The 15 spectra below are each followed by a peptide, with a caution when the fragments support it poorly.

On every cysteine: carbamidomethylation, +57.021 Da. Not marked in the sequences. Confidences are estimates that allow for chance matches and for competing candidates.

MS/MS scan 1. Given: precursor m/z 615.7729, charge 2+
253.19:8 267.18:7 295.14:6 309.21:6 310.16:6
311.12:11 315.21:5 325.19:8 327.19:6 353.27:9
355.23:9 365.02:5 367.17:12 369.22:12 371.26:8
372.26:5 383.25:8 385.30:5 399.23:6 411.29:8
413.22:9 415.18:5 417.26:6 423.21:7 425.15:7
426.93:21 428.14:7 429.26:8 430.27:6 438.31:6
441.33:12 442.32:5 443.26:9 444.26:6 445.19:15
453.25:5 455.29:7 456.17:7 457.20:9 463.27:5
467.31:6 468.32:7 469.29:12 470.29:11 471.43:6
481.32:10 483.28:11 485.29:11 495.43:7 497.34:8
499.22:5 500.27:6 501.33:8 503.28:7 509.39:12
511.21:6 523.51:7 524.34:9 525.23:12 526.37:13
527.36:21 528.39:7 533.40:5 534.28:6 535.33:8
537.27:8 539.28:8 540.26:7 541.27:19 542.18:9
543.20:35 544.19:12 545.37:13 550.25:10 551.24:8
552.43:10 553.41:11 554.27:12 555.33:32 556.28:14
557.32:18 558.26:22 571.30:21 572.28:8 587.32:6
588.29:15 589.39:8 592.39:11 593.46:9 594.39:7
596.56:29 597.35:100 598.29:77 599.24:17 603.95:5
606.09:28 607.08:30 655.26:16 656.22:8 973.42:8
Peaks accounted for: 607.08 [precursor-H2O++]; 558.26 [b7-H2O]; 655.26 [y8]; 367.17 [y4]; 550.25 [y7-H2O]; 481.32 [y6]; 429.26 [b6]; 411.29 [b6-H2O]; 656.22 [y8 13C]; 973.42 [y12]; 315.21 [b4]; 463.27 [y6-H2O]
ID: GSLGGGFSSGGFSGG, 65%

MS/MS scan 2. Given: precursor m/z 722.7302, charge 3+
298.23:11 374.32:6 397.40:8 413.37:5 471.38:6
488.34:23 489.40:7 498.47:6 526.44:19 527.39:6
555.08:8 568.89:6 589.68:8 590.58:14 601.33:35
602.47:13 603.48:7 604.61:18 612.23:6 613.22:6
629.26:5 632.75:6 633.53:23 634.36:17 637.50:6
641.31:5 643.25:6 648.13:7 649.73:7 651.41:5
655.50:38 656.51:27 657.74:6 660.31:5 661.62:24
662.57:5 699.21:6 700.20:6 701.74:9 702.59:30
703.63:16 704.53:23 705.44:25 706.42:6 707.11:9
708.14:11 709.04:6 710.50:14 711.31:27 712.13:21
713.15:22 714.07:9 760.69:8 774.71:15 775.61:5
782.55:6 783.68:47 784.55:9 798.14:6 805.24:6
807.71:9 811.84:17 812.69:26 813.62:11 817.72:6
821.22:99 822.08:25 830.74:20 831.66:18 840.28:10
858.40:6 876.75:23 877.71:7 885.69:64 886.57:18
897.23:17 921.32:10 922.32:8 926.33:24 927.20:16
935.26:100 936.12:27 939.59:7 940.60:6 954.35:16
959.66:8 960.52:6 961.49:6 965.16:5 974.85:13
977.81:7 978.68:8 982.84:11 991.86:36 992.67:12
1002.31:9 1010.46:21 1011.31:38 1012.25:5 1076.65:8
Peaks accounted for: no assignments
ID: not identified

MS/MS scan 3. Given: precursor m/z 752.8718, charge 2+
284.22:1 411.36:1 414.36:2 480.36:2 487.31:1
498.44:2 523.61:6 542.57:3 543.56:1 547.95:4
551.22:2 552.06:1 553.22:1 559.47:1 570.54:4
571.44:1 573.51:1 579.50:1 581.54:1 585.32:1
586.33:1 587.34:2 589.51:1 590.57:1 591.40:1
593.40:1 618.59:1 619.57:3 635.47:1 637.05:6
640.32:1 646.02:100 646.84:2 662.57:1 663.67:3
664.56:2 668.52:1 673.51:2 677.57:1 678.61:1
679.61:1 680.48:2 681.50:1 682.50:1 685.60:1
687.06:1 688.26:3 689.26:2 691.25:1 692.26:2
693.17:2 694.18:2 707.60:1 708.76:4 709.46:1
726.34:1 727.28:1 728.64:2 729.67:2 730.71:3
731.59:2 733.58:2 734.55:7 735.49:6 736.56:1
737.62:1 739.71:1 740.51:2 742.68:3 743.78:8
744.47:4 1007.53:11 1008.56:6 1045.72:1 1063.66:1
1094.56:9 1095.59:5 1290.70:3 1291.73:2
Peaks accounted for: no assignments
ID: unidentified

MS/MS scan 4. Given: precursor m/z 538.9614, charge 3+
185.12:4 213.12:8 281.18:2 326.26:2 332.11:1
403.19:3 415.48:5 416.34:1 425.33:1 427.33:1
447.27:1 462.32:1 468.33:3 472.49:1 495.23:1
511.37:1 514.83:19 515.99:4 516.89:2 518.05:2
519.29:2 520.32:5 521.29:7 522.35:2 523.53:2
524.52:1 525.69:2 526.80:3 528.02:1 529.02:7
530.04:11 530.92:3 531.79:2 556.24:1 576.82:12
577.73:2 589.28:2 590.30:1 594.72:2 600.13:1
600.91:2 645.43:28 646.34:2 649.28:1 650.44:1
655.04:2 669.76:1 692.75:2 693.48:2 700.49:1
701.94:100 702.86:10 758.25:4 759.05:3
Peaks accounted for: 701.94 [y12++]; 645.43 [y11++]; 530.04 [y9++]; 213.12 [b2]; 521.29 [y9-H2O++]; 415.48 [y7++]; 185.12 [a2]
ID: VLITEN(+0.98)DVKEGLQR, 90%
Intensity explained: 55%
Protein: ATPase WRNIP1 (WRNIP1, Q96S55)
Organism: Homo sapiens

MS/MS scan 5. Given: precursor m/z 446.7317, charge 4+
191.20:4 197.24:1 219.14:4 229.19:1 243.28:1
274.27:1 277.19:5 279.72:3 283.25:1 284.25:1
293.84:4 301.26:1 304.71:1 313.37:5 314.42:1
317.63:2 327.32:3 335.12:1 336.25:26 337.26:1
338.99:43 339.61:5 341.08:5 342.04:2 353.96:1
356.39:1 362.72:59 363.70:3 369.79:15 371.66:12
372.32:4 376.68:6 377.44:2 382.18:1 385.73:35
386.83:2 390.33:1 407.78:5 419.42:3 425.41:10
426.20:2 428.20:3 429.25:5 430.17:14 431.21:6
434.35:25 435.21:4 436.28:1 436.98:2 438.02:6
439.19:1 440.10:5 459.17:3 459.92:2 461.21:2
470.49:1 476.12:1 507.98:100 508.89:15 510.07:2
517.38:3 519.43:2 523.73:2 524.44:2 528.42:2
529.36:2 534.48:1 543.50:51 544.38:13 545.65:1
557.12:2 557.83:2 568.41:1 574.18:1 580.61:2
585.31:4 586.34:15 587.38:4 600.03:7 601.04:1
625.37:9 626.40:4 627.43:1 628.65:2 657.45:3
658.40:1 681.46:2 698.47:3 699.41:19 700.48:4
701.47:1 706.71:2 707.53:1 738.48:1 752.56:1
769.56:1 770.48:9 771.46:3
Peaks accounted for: 507.98 [y8++]; 362.72 [y9+++]; 543.50 [y9++]; 338.99 [y8+++]; 385.73 [b8++]; 434.35 [y7++]; 699.41 [b7]; 586.34 [b6]; 369.79 [y6++]; 625.37 [y5]; 770.48 [b8]; 277.19 [y2-NH3]; 700.48 [b7 13C]; 626.40 [y5 13C]; 587.38 [b6 13C]; 771.46 [b8 13C]
ID: N(+0.98)GKDLGLAFEIPPHM(+15.99)K, 95%
Intensity explained: 59%
Protein: ATP-dependent RNA helicase DDX1 (DDX1, Q92499)
Organism: Homo sapiens

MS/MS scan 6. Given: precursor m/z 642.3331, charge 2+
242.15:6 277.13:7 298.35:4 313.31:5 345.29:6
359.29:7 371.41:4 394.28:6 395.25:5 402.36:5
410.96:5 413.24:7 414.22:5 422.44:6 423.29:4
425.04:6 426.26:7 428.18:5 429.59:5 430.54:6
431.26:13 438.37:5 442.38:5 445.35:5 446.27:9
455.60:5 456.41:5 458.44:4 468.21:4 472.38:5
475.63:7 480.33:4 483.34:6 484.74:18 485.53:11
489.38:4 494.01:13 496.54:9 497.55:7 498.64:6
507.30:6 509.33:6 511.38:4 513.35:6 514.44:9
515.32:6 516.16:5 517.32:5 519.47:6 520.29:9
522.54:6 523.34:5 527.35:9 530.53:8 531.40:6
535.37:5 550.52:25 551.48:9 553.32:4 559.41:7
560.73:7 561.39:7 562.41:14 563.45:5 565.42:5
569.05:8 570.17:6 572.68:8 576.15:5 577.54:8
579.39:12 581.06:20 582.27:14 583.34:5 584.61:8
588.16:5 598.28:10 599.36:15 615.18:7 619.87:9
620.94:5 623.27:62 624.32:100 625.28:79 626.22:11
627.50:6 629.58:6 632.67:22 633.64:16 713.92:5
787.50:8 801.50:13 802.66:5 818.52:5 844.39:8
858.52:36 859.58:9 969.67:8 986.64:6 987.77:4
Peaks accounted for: no assignments
ID: unidentified

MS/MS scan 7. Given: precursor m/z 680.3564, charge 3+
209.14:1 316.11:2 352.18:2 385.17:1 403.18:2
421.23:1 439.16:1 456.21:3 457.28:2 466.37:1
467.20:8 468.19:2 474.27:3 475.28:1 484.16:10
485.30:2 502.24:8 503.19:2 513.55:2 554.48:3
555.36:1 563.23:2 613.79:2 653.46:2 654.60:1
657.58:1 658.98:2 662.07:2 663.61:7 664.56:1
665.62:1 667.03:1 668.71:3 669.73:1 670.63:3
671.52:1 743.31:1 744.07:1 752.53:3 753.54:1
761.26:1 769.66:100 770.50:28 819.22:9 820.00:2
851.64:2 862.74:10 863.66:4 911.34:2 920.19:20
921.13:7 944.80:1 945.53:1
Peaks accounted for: 769.66 [y14++]; 920.19 [y17++]; 484.16 [b5-H2O]; 862.74 [y16++]; 819.22 [y15++]; 502.24 [b5]; 663.61 [y12++]; 474.27 [a5]; 752.53 [y7]; 485.30 [b5-H2O 13C]; 316.11 [b3]; 503.19 [b5 13C]; 753.54 [y7 13C]
ID: GE(+14.02)DSVPDTVHHVVVPVNPK, 85%
Intensity explained: 63%
Protein: ATP-dependent RNA helicase DDX1 (DDX1, Q92499)
Organism: Homo sapiens

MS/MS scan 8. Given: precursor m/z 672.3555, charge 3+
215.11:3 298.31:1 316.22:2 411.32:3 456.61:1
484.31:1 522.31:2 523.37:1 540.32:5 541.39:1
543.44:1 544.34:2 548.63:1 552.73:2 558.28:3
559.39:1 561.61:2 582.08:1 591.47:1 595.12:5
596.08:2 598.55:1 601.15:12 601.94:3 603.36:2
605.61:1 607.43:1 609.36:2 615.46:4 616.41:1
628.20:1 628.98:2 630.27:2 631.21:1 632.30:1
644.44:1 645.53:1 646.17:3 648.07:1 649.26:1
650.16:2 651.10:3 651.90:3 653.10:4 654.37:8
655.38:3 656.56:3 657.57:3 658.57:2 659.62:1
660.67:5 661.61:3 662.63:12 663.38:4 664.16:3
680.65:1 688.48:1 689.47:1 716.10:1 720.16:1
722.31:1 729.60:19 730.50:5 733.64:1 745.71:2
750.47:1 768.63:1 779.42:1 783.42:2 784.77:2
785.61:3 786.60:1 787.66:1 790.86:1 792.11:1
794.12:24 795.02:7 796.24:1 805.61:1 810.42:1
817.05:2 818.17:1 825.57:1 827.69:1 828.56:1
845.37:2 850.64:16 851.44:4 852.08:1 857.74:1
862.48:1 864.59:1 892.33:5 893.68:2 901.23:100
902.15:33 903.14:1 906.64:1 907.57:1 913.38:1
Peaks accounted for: 901.23 [y16++]; 794.12 [y14++]; 729.60 [y13++]; 850.64 [y15++]; 601.15 [y16+++]; 540.32 [b5-H2O]; 615.46 [y11++]; 657.57 [b6]; 411.32 [b4-H2O]; 215.11 [b2]; 558.28 [b5]; 541.39 [b5-H2O 13C]
ID: TITLEVEPSDT(+27.99)IENVKAK, 40%; alternatively TITLEVEPS(+27.99)DTIENVKAK, 40%
The doubt is over which residue is modified.

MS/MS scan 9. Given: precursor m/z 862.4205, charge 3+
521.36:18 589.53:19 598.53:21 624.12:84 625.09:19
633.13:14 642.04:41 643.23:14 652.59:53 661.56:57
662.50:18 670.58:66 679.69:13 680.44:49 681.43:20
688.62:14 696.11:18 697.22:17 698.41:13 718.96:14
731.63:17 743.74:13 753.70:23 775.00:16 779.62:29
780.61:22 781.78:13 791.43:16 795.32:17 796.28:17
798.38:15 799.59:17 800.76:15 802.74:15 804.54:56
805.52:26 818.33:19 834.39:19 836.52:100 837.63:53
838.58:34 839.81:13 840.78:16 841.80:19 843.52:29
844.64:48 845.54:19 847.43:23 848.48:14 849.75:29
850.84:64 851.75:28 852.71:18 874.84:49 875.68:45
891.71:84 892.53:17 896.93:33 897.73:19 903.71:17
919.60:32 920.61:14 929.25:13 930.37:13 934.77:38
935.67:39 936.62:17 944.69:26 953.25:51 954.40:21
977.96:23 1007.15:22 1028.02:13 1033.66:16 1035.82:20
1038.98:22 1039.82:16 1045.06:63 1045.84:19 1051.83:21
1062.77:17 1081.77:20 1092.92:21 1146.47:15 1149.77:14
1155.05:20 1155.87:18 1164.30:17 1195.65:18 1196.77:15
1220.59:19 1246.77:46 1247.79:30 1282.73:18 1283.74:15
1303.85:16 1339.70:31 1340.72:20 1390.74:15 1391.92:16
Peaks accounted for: 624.12 [y11++]; 891.71 [b19++]; 670.58 [b15++]; 661.56 [b15-H2O++]; 804.54 [y7]; 652.59 [y12++]; 874.84 [y17++]; 1246.77 [y11]; 642.04 [b14++]; 919.60 [y8]; 1339.70 [b15]; 1247.79 [y11 13C]; 805.52 [y7 13C]; 598.53 [b13++]; 1340.72 [b15 13C]; 521.36 [y4]; 1195.65 [b13]; 696.11 [y13++]; 1282.73 [b14]; 1062.77 [y9]; 731.63 [y14++]; 1303.85 [y12]; 1391.92 [y13 13C]; 775.00 [y15++]; 1196.77 [b13 13C]; 1390.74 [y13]; 1283.74 [b14 13C]; 1149.77 [y10]; 718.96 [b16++]; 920.61 [y8 13C]
ID: AGEARPGPTAESASGPSE(+14.02)DPSVNFLK, 85%
Intensity explained: 36%
Protein: Sequestosome-1 (SQSTM1, Q13501)
Organism: Homo sapiens

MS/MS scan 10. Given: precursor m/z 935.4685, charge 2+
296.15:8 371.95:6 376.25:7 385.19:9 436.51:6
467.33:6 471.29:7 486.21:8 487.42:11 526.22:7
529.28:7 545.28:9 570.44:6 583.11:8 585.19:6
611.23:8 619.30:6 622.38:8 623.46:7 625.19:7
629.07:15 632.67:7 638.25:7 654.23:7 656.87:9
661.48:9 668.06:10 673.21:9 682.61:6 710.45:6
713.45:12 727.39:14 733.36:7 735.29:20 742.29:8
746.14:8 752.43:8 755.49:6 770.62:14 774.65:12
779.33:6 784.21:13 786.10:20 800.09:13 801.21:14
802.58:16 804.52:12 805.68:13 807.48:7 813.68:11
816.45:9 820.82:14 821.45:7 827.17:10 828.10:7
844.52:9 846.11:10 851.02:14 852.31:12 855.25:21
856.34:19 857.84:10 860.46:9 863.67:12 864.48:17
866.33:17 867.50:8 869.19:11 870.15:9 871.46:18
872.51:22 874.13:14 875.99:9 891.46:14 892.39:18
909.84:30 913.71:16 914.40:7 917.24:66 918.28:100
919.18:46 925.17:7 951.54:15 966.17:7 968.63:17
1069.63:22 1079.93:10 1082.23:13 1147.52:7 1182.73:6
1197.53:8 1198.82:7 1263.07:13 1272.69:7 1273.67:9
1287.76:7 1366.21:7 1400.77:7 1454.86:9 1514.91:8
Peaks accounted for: 1069.63 [b9]; 855.25 [b7]; 968.63 [b8]; 951.54 [b8-NH3]; 801.21 [y7]; 727.39 [b6]; 545.28 [y5]; 673.21 [y6]; 1514.91 [y13]; 1197.53 [b10]; 471.29 [b4]; 710.45 [b6-NH3]
ID: VE(+14.02)IDQQQLTQQQLNGN, 25%; alternatively VEID(+14.02)QQQLTQQQLNGN, 10%
The doubt is over which residue is modified.

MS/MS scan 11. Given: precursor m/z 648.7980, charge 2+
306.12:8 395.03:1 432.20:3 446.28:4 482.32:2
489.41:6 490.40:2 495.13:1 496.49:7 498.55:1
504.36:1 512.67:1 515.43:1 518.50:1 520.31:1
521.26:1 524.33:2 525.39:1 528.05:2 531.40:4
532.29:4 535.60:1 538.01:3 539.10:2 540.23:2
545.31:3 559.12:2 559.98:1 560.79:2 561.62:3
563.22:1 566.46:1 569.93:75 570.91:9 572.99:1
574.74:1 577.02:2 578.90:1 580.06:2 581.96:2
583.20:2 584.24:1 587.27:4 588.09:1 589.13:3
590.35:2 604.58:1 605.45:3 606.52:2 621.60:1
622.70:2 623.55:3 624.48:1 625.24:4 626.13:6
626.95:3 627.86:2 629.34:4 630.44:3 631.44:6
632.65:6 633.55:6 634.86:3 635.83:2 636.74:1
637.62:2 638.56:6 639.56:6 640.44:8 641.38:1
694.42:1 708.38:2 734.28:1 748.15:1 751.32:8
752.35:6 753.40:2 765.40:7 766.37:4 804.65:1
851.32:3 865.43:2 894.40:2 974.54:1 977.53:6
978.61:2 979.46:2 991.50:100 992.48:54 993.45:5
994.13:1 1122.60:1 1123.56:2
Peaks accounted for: 991.50 [y8]; 569.93 [y9++]; 992.48 [y8 13C]; 306.12 [b3]; 765.40 [y6]; 752.35 [b7]; 446.28 [y3]; 532.29 [b5]; 766.37 [y6 13C]; 589.13 [b6]; 605.45 [y10++]; 851.32 [b8]; 545.31 [y4]; 708.38 [y5]; 753.40 [b7 13C]
ID: SAM(+15.99)PEGYVQE(+14.02)R, 85%
Intensity explained: 58%
Protein: Green fluorescent protein (GFP, P42212)
Organism: Aequorea victoria

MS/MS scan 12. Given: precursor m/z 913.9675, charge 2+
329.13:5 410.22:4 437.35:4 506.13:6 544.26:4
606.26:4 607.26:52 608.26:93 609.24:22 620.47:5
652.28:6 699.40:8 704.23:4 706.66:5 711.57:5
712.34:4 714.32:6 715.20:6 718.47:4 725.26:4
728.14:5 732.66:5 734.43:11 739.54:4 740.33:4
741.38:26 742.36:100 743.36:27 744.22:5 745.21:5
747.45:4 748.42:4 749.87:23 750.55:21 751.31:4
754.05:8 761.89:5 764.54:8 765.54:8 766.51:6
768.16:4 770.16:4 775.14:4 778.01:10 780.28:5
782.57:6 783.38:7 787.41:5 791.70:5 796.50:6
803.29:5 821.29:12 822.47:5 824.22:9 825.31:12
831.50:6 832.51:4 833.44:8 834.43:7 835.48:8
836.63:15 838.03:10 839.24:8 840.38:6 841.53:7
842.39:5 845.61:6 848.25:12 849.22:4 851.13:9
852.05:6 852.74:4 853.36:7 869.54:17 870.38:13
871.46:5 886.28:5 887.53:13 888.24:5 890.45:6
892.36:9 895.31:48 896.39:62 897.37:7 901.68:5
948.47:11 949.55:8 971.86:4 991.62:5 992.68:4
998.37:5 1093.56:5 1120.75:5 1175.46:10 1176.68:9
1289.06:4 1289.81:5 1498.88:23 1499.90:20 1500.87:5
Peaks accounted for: 1498.88 [y13]; 749.87 [y13++]; 1499.90 [y13 13C]; 848.25 [y15-H2O++]; 948.47 [y8]; 734.43 [y6]; 1175.46 [y10]; 949.55 [y8 13C]; 833.44 [y7]; 652.28 [b6]; 1093.56 [b10]; 620.47 [y5]; 329.13 [b3]; 748.42 [b7-H2O]
ID: NAE(+14.02)PLINLDVNNPDFK, 40%

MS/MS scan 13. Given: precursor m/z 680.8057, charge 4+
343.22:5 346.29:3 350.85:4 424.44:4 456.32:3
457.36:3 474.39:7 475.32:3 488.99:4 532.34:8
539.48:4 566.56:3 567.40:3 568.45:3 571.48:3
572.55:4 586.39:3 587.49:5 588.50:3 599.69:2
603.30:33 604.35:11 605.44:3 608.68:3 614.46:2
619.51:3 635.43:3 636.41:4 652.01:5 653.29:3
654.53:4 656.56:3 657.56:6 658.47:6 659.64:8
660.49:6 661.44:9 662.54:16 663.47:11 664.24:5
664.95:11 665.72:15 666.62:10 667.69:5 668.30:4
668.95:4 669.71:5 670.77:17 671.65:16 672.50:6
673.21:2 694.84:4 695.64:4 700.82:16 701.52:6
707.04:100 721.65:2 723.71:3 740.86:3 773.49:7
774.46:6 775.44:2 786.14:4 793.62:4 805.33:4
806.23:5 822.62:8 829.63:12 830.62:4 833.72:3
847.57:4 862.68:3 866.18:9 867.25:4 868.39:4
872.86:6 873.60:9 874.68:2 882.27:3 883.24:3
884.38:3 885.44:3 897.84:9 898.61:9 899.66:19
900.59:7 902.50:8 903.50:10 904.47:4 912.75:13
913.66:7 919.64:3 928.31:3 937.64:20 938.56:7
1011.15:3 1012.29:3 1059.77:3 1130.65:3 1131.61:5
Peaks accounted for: no assignments
ID: no reliable match

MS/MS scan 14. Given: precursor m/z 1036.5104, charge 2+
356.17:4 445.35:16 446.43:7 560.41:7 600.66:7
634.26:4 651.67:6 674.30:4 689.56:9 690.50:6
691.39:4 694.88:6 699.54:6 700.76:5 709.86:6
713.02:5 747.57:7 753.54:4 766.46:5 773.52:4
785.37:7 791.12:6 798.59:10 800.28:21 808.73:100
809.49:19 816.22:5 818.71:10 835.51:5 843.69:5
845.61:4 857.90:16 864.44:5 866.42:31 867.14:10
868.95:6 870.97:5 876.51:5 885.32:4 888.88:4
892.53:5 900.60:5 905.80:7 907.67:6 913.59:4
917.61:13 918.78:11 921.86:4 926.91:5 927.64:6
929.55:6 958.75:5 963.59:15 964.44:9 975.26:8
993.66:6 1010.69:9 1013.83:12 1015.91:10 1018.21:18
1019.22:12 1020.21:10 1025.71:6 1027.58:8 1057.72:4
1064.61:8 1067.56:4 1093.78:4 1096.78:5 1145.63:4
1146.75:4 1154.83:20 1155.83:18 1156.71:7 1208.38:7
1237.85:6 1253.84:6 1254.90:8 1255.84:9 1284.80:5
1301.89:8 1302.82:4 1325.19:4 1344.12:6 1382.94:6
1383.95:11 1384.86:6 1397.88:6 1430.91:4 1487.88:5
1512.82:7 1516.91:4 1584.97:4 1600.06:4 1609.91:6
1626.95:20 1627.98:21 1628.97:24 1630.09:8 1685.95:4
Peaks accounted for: 808.73 [y14++]; 1628.97 [b14 13C]; 1627.98 [b14]; 445.35 [y4]; 963.59 [b17++]; 917.61 [y8]; 1383.95 [b12]; 818.71 [y7]; 689.56 [y6]; 1301.89 [y11]; 1254.90 [b11]; 1512.82 [b13]; 560.41 [y5]; 1609.91 [b14-H2O]; 927.64 [b8]; 1237.85 [b11-NH3]; 1384.86 [b12 13C]; 900.60 [y8-NH3]; 1284.80 [y11-NH3]; 1430.91 [y12]; 753.54 [b7-H2O]; 1302.82 [y11 13C]
ID: IVEN(+0.98)GQERVEVEEDGQLK, 95%
Intensity explained: 33%

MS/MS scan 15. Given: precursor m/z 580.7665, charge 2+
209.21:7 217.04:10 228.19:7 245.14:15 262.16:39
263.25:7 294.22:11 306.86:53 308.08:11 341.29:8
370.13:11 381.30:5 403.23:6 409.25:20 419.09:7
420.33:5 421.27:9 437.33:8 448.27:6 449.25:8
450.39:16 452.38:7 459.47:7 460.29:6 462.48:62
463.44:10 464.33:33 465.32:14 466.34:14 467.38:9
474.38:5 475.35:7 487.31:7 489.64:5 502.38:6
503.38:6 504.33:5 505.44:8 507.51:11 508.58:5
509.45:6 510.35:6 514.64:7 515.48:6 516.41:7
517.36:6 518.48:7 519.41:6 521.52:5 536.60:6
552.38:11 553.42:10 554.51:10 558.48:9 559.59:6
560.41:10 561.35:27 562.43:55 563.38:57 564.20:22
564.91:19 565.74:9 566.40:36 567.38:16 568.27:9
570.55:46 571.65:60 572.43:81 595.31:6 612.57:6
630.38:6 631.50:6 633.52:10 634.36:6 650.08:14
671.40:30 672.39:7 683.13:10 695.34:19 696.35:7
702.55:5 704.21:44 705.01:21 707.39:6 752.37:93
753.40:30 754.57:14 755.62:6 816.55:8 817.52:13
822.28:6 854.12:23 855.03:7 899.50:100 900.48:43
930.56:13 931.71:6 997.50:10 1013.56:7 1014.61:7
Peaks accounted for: 899.50 [y7]; 752.37 [y6]; 571.65 [precursor-H2O++]; 900.48 [y7 13C]; 262.16 [b2]; 566.40 [y4]; 753.40 [y6 13C]; 409.25 [b3]; 695.34 [y5]; 450.39 [y7++]; 567.38 [y4 13C]; 245.14 [b2-NH3]; 466.34 [b4]; 294.22 [y2]; 507.51 [y8++]; 997.50 [b8-NH3]; 449.25 [b4-NH3]; 437.33 [y3]; 1014.61 [b8]; 1013.56 [y8]; 707.39 [b6-NH3]; 448.27 [b4-H2O]; 595.31 [b5]; 381.30 [a3]
ID: FNFGEEE(+14.02)FK, 85%
Intensity explained: 36%
Protein: ATP-dependent RNA helicase DDX1 (DDX1, Q92499)
Organism: Homo sapiens

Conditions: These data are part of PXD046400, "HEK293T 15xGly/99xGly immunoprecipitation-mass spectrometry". Material from Homo sapiens was analysed. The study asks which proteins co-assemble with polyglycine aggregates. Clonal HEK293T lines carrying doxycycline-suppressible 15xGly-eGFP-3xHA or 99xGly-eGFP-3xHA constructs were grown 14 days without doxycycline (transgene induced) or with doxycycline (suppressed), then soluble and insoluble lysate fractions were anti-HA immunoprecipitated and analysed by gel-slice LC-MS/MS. Protein cleavage by trypsin. Run on LTQ Orbitrap Elite, fragmented with CID. Fragments were measured at unit resolution, so match them within 0.5 m/z.